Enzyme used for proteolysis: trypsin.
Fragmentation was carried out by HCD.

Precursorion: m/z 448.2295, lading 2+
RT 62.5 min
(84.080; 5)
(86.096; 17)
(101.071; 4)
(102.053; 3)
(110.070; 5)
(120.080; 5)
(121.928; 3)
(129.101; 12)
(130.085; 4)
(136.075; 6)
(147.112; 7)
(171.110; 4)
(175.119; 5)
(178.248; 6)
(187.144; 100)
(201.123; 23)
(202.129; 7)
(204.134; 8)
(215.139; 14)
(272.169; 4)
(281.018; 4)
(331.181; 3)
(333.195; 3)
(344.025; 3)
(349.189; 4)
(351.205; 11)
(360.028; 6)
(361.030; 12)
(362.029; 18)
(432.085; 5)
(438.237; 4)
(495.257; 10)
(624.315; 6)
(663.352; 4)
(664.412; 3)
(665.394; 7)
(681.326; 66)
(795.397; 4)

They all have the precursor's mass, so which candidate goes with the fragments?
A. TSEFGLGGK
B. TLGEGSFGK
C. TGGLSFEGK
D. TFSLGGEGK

B = TLGEGSFGK.

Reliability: near certain
Assignments: 84.080 -> immonium K-NH3; 86.096 -> immonium L/I; 120.080 -> immonium F; 129.101 -> y_1-H2O; 130.085 -> y_1-NH3; 147.112 -> y_1; 187.144 -> a_2; 204.134 -> y_2; 215.139 -> b_2; 333.195 -> y_3-H2O; 351.205 -> y_3; 438.237 -> y_4; 495.257 -> y_5; 681.326 -> y_7